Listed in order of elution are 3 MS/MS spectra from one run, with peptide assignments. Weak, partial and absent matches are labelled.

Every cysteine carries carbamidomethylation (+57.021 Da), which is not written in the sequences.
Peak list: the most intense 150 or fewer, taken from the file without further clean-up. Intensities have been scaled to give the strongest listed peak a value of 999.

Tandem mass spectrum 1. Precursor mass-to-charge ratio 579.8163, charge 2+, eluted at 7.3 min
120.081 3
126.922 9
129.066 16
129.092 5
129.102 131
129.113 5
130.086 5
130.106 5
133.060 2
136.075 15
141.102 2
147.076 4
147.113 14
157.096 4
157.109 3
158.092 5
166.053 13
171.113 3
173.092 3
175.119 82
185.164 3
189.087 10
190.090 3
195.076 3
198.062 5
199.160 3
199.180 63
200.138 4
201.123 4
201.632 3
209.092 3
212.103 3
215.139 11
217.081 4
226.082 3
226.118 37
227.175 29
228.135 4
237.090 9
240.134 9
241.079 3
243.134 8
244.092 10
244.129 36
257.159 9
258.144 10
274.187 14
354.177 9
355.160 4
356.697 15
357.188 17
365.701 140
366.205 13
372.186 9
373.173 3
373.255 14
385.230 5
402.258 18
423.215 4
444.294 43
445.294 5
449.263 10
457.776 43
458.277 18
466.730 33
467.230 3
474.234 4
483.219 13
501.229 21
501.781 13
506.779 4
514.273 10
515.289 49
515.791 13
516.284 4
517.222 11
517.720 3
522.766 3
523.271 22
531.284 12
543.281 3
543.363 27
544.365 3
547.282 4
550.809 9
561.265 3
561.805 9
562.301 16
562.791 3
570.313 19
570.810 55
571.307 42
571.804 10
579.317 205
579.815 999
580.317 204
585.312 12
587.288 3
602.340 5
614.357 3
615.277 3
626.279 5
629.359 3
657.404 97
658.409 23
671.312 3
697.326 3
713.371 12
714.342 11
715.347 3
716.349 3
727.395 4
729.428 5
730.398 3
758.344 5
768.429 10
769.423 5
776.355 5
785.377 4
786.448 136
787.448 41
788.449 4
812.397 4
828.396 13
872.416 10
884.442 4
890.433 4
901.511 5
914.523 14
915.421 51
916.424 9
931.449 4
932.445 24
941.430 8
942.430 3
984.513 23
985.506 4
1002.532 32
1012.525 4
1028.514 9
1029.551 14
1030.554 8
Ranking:
1. GADKENVAVVR at M+1 - 99%
Modified residues: none | Explained intensity: 68% | Bonds covered: 10 of 10
Fragment annotation:
  129.07 b2
  129.11 imm(R)
  157.11 y1-H2O
  158.09 y1-NH3
  171.11 internal VA
  175.12 y1
  226.08 b3-H2O
  240.13 internal KE-H2O
  244.09 b3
  244.13 internal DK
  257.16 y2-NH3
  258.14 internal KE
  274.19 y2
  354.18 b4-H2O
  355.16 b4-NH3
  372.19 b4
  373.17 internal DKE
  373.26 y3
  444.29 y4
  445.29 y4 iso1
  449.26 y8-NH3++
  457.78 y8++
  458.28 y8++ iso1
  483.22 b5-H2O
  501.23 b5
  506.78 y9-NH3++
  515.29 y9++
  515.79 y9++ iso1
  543.36 y5
  544.37 y5 iso1
  550.81 y10++
  570.31 prec-H2O++
  570.81 prec-NH3++
  571.31 prec-NH3++ iso1
  571.80 prec-NH3++ iso2
  579.32 prec++
  579.82 prec++ iso1
  580.32 prec++ iso2
  615.28 b6
  657.40 y6
  658.41 y6 iso1
  714.34 b7
  715.35 b7 iso1
  716.35 b7 iso2
  768.43 y7-H2O
  785.38 b8
  786.45 y7
  787.45 y7 iso1
  788.45 y7 iso2
  884.44 b9

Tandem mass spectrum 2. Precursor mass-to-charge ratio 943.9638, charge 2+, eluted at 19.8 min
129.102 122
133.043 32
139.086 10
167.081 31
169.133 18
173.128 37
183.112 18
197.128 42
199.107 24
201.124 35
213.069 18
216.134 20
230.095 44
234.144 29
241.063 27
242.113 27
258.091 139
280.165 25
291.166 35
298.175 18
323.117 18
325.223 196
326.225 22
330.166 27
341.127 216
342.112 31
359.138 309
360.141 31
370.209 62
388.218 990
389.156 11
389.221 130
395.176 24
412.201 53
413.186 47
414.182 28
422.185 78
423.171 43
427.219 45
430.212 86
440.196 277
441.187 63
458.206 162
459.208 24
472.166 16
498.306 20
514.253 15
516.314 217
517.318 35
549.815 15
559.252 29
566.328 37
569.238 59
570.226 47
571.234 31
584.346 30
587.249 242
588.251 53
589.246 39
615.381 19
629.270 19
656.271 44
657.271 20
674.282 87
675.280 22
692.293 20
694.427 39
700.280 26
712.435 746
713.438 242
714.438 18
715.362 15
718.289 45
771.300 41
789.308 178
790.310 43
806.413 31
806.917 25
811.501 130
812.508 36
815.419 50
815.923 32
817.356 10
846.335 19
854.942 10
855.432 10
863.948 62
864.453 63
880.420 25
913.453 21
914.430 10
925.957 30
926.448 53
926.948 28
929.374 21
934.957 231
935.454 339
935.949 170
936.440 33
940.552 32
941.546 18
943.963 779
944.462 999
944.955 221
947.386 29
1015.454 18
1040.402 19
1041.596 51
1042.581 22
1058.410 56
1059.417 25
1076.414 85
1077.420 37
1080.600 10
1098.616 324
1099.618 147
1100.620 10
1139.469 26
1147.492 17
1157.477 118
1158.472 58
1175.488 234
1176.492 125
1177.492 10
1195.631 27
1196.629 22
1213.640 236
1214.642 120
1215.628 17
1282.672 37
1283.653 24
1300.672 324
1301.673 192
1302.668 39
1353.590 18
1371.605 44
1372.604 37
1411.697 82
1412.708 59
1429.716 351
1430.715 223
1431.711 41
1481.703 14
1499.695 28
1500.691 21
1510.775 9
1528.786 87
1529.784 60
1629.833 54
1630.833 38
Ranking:
1. CPTVESN[+0.9840]GTEVPVKPGSK - 99%
Modified residues: deamidation on N7 | Explained intensity: 90% | Bonds covered: 16 of 17
Fragment annotation:
  129.10 y1-H2O
  133.04 a1
  169.13 internal VP-CO
  173.13 internal TV-CO
  183.11 internal TV-H2O
  197.13 internal VP
  199.11 internal PT
  201.12 internal TV
  216.13 y2-H2O
  230.10 a2
  234.14 y2
  242.11 internal PGS
  258.09 b2
  280.17 internal PTV-H2O
  291.17 y3
  298.18 internal PTV
  325.22 internal PVK
  326.23 internal PVK iso1
  330.17 internal TVE
  341.13 b3-H2O
  359.14 b3
  360.14 b3 iso1
  370.21 y4-H2O
  388.22 y4
  389.22 y4 iso1
  427.22 internal PTVE
  430.21 a4
  440.20 b4-H2O
  458.21 b4
  459.21 b4 iso1
  498.31 y5-H2O
  514.25 internal PTVES
  516.31 y5
  517.32 y5 iso1
  549.82 y11++
  559.25 a5
  566.33 internal PVKPGS
  569.24 b5-H2O
  587.25 b5
  588.25 b5 iso1
  615.38 y6
  656.27 b6-H2O
  657.27 b6-H2O iso1
  674.28 b6
  675.28 b6 iso1
  694.43 y7-H2O
  712.44 y7
  713.44 y7 iso1
  714.44 y7 iso2
  715.36 y14++
  771.30 b7-H2O
  789.31 b7
  790.31 b7 iso1
  806.41 y16-H2O++
  806.92 y16-H2O++ iso1
  811.50 y8
  812.51 y8 iso1
  815.42 y16++
  815.92 y16++ iso1
  846.34 b8
  854.94 y17-H2O++
  855.43 y17-NH3++
  863.95 y17++
  864.45 y17++ iso1
  929.37 b9-H2O
  934.96 prec-H2O++
  935.45 prec-NH3++
  935.95 prec-NH3++ iso1
  940.55 y9
  943.96 prec++
  944.46 prec++ iso1
  947.39 b9
  1041.60 y10
  1058.41 b10-H2O
  1059.42 b10-H2O iso1
  1076.41 b10
  1077.42 b10 iso1
  1080.60 y11-H2O
  1098.62 y11
  1099.62 y11 iso1
  1100.62 y11 iso2
  1147.49 a11
  1157.48 b11-H2O
  1158.47 b11-H2O iso1
  1175.49 b11
  1176.49 b11 iso1
  1177.49 b11 iso2
  1195.63 y12-H2O
  1196.63 y12-H2O iso1
  1213.64 y12
  1214.64 y12 iso1
  1282.67 y13-H2O
  1283.65 y13-NH3
  1300.67 y13
  1301.67 y13 iso1
  1302.67 y13 iso2
  1353.59 b13-H2O
  1371.61 b13
  1372.60 b13 iso1
  1411.70 y14-H2O
  1412.71 y14-H2O iso1
  1429.72 y14
  1430.72 y14 iso1
  1431.71 y14 iso2
  1481.70 b14-H2O
  1499.70 b14
  1500.69 b14 iso1
  1510.78 y15-H2O
  1528.79 y15
  1529.78 y15 iso1
  1629.83 y16
  1630.83 y16 iso1

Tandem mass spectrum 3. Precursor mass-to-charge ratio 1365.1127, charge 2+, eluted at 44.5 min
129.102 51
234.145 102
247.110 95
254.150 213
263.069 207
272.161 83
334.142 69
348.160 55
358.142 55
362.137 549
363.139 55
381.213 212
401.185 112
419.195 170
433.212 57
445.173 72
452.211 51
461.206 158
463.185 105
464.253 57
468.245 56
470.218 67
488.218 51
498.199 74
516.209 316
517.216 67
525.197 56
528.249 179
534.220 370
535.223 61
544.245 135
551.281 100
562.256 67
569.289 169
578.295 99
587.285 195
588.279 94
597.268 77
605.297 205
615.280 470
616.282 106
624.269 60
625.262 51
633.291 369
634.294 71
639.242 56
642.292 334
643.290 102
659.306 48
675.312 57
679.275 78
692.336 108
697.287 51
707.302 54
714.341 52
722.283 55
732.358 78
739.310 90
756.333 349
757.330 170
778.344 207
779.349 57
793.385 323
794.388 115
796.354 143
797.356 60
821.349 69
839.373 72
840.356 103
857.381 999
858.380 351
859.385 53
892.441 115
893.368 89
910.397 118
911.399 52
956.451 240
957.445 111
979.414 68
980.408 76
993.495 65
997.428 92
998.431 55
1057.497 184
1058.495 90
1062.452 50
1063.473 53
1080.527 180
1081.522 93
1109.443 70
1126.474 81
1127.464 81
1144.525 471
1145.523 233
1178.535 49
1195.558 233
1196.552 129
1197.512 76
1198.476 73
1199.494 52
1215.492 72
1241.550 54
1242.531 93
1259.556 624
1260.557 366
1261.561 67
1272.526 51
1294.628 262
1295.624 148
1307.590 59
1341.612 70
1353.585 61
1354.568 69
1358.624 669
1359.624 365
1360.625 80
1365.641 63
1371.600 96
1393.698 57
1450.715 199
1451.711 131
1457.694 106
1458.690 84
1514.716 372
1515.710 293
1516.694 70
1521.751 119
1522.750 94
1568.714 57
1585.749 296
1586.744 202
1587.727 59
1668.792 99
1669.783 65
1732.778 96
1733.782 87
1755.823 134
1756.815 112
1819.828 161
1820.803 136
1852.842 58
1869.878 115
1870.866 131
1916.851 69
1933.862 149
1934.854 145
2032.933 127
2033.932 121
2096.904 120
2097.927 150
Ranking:
1. ATVMDVYNSM[+31.9898]AGVVDSTVTNNM[+15.9949]FSK - 45%
2. ATVM[+31.9898]DVYNSMAGVVDSTVTNNM[+15.9949]FSK - 45%
Fragment annotation (first sequence):
  129.10 y1-H2O
  234.15 y2
  254.15 b3-H2O
  272.16 b3
  381.21 y3
  464.25 y4-CH4SO
  528.25 y4
  578.30 y5-CH4SO
  625.26 y5-NH3
  642.29 y5
  643.29 y5 iso1
  692.34 y6-CH4SO
  739.31 y6-NH3
  756.33 y6
  757.33 y6 iso1
  793.39 y15++
  839.37 y7-H2O
  840.36 y7-NH3
  857.38 y7
  858.38 y7 iso1
  859.39 y7 iso2
  956.45 y8
  993.50 y9-CH4SO
  1057.50 y9
  1058.50 y9 iso1
  1080.53 y10-CH4SO
  1081.52 y10-CH4SO iso1
  1144.53 y10
  1145.52 y10 iso1
  1195.56 y11-CH4SO
  1196.55 y11-CH4SO iso1
  1198.48 b11-NH3
  1215.49 b11
  1241.55 y11-H2O
  1242.53 y11-NH3
  1259.56 y11
  1260.56 y11 iso1
  1261.56 y11 iso2
  1272.53 b12
  1294.63 y12-CH4SO
  1295.62 y12-CH4SO iso1
  1353.59 b13-H2O
  1354.57 b13-NH3
  1358.62 y12
  1359.62 y12 iso1
  1360.63 y12 iso2
  1371.60 b13
  1393.70 y13-CH4SO
  1450.72 y14-CH4SO
  1451.71 y14-CH4SO iso1
  1457.69 y13
  1458.69 y13 iso1
  1514.72 y14
  1515.71 y14 iso1
  1521.75 y15-CH4SO
  1522.75 y15-CH4SO iso1
  1568.71 y15-NH3
  1585.75 y15
  1586.74 y15 iso1

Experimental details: Protease used: trypsin. Ions fragmented via HCD.